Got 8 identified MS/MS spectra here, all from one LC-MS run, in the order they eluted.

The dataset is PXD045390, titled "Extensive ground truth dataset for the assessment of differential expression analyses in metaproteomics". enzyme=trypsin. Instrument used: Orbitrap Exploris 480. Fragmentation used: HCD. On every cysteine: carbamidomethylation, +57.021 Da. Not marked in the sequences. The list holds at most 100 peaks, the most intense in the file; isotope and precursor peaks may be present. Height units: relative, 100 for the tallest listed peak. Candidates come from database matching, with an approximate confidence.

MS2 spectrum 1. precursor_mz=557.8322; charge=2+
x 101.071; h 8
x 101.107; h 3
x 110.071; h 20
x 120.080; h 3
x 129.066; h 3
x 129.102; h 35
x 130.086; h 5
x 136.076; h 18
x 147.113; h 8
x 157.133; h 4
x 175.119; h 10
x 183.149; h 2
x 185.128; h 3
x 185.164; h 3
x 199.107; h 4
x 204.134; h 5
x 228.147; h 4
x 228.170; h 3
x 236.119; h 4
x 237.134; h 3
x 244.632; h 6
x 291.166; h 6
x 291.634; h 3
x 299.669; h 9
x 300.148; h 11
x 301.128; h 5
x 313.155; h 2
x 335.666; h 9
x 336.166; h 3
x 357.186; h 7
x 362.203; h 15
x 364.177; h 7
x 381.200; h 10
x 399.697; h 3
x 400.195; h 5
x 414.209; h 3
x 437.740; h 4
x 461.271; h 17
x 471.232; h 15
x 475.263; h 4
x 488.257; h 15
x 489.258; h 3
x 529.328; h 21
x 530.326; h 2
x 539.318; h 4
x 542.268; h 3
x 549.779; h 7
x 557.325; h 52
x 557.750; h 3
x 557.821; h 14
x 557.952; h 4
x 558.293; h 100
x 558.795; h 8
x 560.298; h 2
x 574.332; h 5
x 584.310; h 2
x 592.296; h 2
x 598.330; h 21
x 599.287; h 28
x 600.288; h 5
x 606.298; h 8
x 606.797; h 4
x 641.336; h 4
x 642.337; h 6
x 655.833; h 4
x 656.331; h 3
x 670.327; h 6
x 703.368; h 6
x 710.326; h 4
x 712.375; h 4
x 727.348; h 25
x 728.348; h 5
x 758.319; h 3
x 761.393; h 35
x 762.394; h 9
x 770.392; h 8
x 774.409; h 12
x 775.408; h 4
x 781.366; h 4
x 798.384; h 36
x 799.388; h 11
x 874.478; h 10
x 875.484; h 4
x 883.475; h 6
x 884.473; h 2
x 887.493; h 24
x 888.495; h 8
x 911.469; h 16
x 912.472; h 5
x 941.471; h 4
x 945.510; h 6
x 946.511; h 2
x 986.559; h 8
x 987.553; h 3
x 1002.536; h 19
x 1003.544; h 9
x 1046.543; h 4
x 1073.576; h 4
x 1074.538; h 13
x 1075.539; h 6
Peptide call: KVLAEVAATGR 90%
Annotation: 101.11 (a1), 175.12 (y1), 228.17 (b2), 475.26 (y5), 574.33 (y6), 703.37 (y7), 774.41 (y8), 775.41 (y8 M+1), 887.49 (y9), 888.50 (y9 M+1), 986.56 (y10), 987.55 (y10 M+1)
Another precursor seems to contribute: RAENQAGAIYHVASGK, charge 3, m/z 557.96; its peaks: 147.11 (y1), 204.13 (y2), 228.15 (b2), 291.17 (y3), 357.19 (b3), 362.20 (y4), 461.27 (y5), 471.23 (b4), 598.33 (y6), 599.29 (b5), 670.33 (b6), 727.35 (b7), 761.39 (y7), 798.38 (b8), 874.48 (y8), 911.47 (b9), 945.51 (y9), 1002.54 (y10), 1073.58 (y11), 1074.54 (b10)

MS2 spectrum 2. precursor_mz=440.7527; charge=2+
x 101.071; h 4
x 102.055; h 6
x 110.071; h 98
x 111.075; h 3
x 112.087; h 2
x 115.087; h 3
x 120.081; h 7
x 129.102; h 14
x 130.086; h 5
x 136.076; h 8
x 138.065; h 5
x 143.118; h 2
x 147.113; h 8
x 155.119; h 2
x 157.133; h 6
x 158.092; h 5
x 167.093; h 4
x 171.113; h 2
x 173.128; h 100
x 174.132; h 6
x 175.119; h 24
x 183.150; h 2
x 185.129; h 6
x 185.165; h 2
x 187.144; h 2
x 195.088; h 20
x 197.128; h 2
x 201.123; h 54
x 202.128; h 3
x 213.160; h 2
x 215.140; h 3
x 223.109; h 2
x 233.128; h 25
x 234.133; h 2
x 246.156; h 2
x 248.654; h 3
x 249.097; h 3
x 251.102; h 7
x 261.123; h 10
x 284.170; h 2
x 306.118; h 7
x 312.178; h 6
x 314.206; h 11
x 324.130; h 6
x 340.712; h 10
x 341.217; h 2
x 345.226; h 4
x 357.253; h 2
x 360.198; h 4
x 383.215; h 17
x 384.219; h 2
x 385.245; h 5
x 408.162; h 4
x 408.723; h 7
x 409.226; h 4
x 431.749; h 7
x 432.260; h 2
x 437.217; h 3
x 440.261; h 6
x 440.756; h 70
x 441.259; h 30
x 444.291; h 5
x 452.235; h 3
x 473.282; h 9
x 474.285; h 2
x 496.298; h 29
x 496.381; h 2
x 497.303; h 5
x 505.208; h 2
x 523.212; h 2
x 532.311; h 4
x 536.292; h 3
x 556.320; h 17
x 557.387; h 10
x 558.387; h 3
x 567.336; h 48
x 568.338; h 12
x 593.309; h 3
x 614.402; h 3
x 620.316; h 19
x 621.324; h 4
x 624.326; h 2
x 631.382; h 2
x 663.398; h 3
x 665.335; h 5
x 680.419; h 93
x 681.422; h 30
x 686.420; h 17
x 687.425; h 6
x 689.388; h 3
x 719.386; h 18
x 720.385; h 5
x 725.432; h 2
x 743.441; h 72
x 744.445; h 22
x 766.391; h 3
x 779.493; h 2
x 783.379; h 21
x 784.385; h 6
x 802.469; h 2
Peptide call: HGELVGLR 99%
Annotation: 102.06 (E immonium), 110.07 (H immonium), 111.08 (H immonium M+1), 112.09 (R-NH3 immonium), 158.09 (y1-NH3), 167.09 (a2), 175.12 (y1), 195.09 (b2), 306.12 (b3-H2O), 324.13 (b3), 345.23 (y3), 431.75 (precursor-H2O++), 437.22 (b4), 440.76 (precursor++), 441.26 (precursor++ M+1), 444.29 (y4), 536.29 (b5), 557.39 (y5), 558.39 (y5 M+1), 593.31 (b6), 686.42 (y6), 687.43 (y6 M+1), 725.43 (y7-H2O), 743.44 (y7), 744.45 (y7 M+1)
Another precursor seems to contribute: TVLAIAHR, charge 2, m/z 440.77; its peaks: 201.12 (b2), 312.18 (y2), 314.21 (b3), 383.22 (y3), 385.25 (b4), 496.30 (y4), 567.34 (y5), 680.42 (y6), 779.49 (y7)

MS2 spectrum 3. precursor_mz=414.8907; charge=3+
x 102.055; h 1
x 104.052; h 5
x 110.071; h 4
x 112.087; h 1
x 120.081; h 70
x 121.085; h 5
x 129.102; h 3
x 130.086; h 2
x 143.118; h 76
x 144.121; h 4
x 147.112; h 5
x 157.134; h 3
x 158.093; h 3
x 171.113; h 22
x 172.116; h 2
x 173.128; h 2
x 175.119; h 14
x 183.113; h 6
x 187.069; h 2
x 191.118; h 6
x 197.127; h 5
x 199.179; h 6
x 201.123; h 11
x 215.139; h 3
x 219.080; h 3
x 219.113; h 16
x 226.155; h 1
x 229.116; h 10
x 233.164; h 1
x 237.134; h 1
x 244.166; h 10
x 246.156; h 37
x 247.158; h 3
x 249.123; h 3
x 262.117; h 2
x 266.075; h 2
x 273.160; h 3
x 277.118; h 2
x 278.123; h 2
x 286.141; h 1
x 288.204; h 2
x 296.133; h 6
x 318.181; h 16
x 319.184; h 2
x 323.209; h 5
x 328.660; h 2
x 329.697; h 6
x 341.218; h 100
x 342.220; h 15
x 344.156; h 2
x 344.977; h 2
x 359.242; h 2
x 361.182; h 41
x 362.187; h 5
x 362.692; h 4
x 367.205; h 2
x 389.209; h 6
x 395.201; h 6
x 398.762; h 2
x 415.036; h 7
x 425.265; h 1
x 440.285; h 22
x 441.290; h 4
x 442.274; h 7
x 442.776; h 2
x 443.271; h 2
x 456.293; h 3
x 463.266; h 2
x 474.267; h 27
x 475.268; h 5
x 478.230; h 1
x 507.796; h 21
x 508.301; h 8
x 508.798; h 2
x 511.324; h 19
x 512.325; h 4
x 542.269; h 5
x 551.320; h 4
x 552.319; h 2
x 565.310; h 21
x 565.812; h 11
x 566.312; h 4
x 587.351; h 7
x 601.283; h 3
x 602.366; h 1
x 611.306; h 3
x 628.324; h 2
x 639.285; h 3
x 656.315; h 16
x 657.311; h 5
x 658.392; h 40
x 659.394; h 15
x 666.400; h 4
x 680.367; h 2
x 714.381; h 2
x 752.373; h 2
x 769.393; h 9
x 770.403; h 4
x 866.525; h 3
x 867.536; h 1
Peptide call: ASHVFNLLDAR 99%
Annotation: 110.07 (H immonium), 112.09 (R-NH3 immonium), 120.08 (F immonium), 121.09 (F immonium M+1), 158.09 (y1-NH3), 175.12 (y1), 246.16 (y2), 247.16 (y2 M+1), 296.13 (b3), 328.66 (b6++), 344.16 (y3-NH3), 361.18 (y3), 362.19 (y3 M+1), 367.21 (a4), 395.20 (b4), 474.27 (y4), 475.27 (y4 M+1), 542.27 (b5), 587.35 (y5), 639.29 (b6-NH3), 656.32 (b6), 752.37 (b7-NH3), 769.39 (b7), 770.40 (b7 M+1)
Another precursor seems to contribute: GLFAVPPK, charge 2, m/z 414.75; its peaks: 147.11 (y1), 171.11 (b2), 244.17 (y2), 318.18 (b3), 341.22 (y3), 440.29 (y4), 511.32 (y5), 658.39 (y6)

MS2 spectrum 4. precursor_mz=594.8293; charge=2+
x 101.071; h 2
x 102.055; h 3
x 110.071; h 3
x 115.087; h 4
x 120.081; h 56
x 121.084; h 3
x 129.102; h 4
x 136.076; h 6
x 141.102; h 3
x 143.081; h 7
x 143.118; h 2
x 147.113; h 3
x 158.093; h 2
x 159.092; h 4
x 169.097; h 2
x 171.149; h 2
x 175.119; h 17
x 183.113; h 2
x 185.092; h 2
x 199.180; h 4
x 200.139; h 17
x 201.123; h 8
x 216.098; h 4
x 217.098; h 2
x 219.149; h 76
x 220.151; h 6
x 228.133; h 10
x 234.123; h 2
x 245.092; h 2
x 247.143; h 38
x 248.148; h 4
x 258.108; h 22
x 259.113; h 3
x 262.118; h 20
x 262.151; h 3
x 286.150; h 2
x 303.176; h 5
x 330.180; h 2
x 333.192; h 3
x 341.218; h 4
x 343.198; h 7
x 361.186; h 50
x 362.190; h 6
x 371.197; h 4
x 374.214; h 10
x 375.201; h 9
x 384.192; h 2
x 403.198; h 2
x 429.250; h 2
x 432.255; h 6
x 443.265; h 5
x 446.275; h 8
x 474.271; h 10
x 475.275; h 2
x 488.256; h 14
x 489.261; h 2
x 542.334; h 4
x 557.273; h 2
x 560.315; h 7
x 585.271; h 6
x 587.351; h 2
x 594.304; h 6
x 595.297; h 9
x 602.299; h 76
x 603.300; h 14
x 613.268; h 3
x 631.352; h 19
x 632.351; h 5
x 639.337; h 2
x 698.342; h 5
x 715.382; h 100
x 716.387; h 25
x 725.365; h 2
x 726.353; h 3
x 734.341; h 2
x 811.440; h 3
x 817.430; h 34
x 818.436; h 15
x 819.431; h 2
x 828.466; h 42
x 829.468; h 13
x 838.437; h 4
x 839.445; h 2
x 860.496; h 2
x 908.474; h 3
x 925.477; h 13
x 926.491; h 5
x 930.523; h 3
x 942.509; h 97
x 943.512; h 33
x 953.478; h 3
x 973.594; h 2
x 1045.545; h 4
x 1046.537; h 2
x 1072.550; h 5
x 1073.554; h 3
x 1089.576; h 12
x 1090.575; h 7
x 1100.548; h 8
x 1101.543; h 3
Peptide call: VFNLLNNAQR 99%
Annotation: 101.07 (Q immonium), 120.08 (F immonium), 121.08 (F immonium M+1), 158.09 (y1-NH3), 175.12 (y1), 200.14 (int(NL-CO)), 219.15 (a2), 220.15 (a2 M+1), 228.13 (int(NL)), 234.12 (int(FN-CO)), 247.14 (b2), 248.15 (b2 M+1), 262.12 (int(FN)), 286.15 (y2-NH3), 303.18 (y2), 333.19 (a3), 341.22 (int(NLL)), 361.19 (b3), 362.19 (b3 M+1), 374.21 (y3), 375.20 (int(FNL)), 446.28 (a4), 474.27 (b4), 475.28 (b4 M+1), 488.26 (y4), 489.26 (y4 M+1), 585.27 (y5-NH3), 587.35 (b5), 602.30 (y5), 603.30 (y5 M+1), 715.38 (y6), 716.39 (y6 M+1), 811.44 (y7-NH3), 828.47 (y7), 829.47 (y7 M+1), 925.48 (y8-NH3), 942.51 (y8), 943.51 (y8 M+1), 1072.55 (y9-NH3), 1073.55 (y9-NH3 M+1), 1089.58 (y9), 1090.58 (y9 M+1)
Another precursor seems to contribute: AADIWAQGISR, charge 2, m/z 594.31; its peaks: 143.08 (b2), 258.11 (b3), 262.15 (y2), 432.26 (y4), 557.27 (b5), 560.32 (y5), 631.35 (y6), 817.43 (y7), 1045.55 (y9)

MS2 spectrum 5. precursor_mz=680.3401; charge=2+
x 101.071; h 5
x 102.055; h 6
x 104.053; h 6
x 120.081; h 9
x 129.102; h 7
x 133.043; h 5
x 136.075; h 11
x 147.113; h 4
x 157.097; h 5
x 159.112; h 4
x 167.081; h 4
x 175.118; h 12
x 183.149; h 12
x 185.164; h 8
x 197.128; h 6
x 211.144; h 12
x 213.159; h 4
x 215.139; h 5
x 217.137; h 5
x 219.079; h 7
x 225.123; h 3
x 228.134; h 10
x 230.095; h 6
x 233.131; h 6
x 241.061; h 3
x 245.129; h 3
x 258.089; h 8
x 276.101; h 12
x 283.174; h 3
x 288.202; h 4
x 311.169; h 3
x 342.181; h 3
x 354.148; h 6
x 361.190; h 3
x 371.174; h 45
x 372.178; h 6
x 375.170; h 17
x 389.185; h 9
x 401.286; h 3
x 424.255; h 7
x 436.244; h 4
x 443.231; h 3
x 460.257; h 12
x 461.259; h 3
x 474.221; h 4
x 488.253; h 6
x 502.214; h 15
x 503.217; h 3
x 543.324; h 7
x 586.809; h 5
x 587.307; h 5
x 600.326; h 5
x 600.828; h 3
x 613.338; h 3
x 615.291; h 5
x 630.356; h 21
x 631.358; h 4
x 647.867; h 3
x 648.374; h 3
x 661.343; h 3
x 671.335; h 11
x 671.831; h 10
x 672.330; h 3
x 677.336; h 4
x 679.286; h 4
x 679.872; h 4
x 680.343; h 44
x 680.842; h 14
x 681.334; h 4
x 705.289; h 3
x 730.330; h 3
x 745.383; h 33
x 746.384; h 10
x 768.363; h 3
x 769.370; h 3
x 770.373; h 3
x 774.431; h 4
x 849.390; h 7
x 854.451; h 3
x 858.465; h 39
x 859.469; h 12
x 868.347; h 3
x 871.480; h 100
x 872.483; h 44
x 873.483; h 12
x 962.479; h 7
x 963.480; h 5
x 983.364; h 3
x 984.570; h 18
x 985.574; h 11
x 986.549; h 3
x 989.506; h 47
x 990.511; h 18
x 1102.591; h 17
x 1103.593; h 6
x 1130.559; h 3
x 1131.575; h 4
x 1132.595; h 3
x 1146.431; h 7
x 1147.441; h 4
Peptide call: CPIMIDSPLASR 99%
Annotation: 104.05 (M immonium), 133.04 (a1), 175.12 (y1), 230.10 (a2), 258.09 (b2), 342.18 (int(PIM)), 371.17 (b3), 372.18 (b3 M+1), 474.22 (a4), 502.21 (b4), 503.22 (b4 M+1), 543.32 (y5), 600.33 (y11++), 600.83 (y11++ M+1), 630.36 (y6), 631.36 (y6 M+1), 671.34 (precursor-H2O++), 671.83 (precursor-H2O++ M+1), 672.33 (precursor-H2O++ M+2), 680.34 (precursor++), 680.84 (precursor++ M+1), 730.33 (b6), 745.38 (y7), 746.38 (y7 M+1), 858.47 (y8), 859.47 (y8 M+1), 989.51 (y9), 990.51 (y9 M+1), 1102.59 (y10), 1103.59 (y10 M+1)
Another precursor seems to contribute: VGAM[+15.9949]LPCNVILR, charge 2, m/z 679.87; its peaks: 157.10 (b2), 228.13 (b3), 288.20 (y2), 375.17 (b4), 401.29 (y3), 488.25 (b5), 774.43 (y6), 871.48 (y7), 984.57 (y8)

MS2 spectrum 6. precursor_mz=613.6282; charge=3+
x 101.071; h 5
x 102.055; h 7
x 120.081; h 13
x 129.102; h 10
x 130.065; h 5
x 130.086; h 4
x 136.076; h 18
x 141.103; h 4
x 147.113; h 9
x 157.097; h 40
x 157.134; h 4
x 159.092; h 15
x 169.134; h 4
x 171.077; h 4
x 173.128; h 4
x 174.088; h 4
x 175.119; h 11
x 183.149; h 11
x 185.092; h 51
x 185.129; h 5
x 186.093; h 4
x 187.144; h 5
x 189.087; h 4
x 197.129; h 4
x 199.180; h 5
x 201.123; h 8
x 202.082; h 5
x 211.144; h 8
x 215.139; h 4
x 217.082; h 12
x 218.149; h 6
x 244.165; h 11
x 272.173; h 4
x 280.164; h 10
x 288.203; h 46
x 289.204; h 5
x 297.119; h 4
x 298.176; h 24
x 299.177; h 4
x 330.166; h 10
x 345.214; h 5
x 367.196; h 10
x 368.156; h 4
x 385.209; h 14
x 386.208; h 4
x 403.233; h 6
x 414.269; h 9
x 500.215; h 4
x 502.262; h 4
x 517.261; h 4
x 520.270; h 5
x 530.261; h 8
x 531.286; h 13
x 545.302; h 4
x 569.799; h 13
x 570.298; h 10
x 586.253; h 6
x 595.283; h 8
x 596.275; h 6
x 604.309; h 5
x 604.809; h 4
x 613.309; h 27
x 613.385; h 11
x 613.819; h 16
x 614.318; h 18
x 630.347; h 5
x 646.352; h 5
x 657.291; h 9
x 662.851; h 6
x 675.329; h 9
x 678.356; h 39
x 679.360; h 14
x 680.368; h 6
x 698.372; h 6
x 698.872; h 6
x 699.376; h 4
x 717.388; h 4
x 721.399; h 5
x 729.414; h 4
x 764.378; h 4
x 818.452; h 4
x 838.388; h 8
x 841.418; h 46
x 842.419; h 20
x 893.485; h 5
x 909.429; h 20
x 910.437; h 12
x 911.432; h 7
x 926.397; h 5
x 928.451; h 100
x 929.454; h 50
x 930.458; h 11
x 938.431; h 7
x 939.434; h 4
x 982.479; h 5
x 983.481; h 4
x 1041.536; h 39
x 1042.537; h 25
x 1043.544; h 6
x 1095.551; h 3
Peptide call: NSTEAINTVAYGWGMPK 90%
Annotation: 102.06 (E immonium), 129.10 (y1-H2O), 130.09 (y1-NH3), 136.08 (Y immonium), 147.11 (y1), 159.09 (W immonium), 174.09 (a2), 202.08 (b2), 244.17 (y2), 675.33 (y6), 838.39 (y7), 909.43 (y8), 910.44 (y8 M+1), 911.43 (y8 M+2)
Another precursor seems to contribute: SPLSYFQDLR, charge 2, m/z 613.31; its peaks: 175.12 (y1), 185.09 (b2), 288.20 (y2), 298.18 (b3), 385.21 (b4), 403.23 (y3), 531.29 (y4), 678.36 (y5), 841.42 (y6), 928.45 (y7), 938.43 (b8), 1041.54 (y8)

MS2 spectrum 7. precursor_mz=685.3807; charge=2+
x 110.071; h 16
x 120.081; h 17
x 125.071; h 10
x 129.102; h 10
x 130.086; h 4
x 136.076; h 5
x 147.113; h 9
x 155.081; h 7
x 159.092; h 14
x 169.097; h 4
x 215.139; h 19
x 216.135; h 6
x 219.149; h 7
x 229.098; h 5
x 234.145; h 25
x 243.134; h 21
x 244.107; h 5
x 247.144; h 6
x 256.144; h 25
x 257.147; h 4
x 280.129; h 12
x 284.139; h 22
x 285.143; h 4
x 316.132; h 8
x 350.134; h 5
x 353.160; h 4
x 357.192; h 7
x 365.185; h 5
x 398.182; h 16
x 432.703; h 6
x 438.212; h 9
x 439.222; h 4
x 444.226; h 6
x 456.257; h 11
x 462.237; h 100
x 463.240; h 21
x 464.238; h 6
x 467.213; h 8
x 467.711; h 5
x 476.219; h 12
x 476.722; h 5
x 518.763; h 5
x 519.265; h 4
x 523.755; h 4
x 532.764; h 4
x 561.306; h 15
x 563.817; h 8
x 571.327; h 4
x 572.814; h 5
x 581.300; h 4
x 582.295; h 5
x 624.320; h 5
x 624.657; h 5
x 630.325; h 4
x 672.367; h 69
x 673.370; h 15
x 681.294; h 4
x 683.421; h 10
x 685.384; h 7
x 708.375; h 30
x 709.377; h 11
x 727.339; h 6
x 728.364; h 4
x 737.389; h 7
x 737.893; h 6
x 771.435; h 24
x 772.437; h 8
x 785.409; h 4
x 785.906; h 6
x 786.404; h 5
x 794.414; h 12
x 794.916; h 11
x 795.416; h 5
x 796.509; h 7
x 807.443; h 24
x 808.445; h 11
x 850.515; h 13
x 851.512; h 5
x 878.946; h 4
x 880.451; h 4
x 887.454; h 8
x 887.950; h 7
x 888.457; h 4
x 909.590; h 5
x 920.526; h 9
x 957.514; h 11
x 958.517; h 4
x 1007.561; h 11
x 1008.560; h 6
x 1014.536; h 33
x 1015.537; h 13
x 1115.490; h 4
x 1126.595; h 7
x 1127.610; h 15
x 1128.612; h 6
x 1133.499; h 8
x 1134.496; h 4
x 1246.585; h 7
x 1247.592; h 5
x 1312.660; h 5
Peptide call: ELLGWVPEISAR 90%
Annotation: 159.09 (W immonium), 215.14 (a2), 243.13 (b2), 357.19 (int(LGW)), 456.26 (int(LGWV)), 672.37 (y6), 673.37 (y6 M+1), 771.44 (y7), 772.44 (y7 M+1), 957.51 (y8), 958.52 (y8 M+1), 1014.54 (y9), 1015.54 (y9 M+1), 1127.61 (y10), 1128.61 (y10 M+1)

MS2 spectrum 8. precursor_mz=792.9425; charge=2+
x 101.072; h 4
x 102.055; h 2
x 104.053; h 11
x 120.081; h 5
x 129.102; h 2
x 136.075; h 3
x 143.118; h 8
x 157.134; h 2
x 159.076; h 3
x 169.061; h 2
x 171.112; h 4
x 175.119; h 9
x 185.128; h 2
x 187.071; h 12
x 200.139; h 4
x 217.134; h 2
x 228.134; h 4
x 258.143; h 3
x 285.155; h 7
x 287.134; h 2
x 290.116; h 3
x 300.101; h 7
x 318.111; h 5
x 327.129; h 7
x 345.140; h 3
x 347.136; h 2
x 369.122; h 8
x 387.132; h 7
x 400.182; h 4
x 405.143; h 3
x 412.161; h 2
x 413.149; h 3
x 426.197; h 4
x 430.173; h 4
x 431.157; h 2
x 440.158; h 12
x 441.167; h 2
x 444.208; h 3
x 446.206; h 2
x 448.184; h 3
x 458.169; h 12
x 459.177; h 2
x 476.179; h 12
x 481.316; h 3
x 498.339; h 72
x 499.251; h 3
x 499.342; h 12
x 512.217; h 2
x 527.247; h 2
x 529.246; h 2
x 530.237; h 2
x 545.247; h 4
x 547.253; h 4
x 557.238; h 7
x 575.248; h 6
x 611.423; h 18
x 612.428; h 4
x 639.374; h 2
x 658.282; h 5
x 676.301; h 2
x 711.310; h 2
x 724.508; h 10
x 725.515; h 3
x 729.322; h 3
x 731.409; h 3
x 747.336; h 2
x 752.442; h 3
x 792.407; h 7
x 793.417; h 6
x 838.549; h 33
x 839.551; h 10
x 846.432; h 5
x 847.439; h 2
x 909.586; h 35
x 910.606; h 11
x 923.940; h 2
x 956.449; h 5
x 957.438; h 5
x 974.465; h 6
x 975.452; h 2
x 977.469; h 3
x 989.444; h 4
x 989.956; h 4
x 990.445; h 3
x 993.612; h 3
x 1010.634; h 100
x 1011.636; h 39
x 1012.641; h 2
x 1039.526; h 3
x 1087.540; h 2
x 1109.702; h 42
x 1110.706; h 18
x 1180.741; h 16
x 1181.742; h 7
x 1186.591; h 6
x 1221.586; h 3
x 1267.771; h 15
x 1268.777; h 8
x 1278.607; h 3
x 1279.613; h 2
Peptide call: EGMSAVTANLIPLLR 99%
Annotation: 102.06 (a1), 104.05 (M immonium), 143.12 (int(AV-CO)), 159.08 (a2), 169.06 (b2-H2O), 171.11 (int(AV)), 175.12 (y1), 187.07 (b2), 200.14 (int(NL-CO)), 228.13 (int(NL)), 258.14 (int(SAV)), 287.13 (int(TAN)), 290.12 (a3), 300.10 (b3-H2O), 318.11 (b3), 347.14 (int(GMSA)), 387.13 (b4-H2O), 405.14 (b4), 448.18 (a5), 458.17 (b5-H2O), 476.18 (b5), 481.32 (y4-NH3), 498.34 (y4), 499.34 (y4 M+1), 547.25 (a6), 557.24 (b6-H2O), 575.25 (b6), 611.42 (y5), 612.43 (y5 M+1), 658.28 (b7-H2O), 676.30 (b7), 724.51 (y6), 725.52 (y6 M+1), 729.32 (b8-H2O), 747.34 (b8), 838.55 (y7), 839.55 (y7 M+1), 909.59 (y8), 956.45 (b10-H2O), 957.44 (b10-NH3), 974.47 (b10), 993.61 (y9-NH3), 1010.63 (y9), 1011.64 (y9 M+1), 1012.64 (y9 M+2), 1087.54 (b11), 1109.70 (y10), 1110.71 (y10 M+1), 1180.74 (y11), 1181.74 (y11 M+1), 1267.77 (y12), 1268.78 (y12 M+1)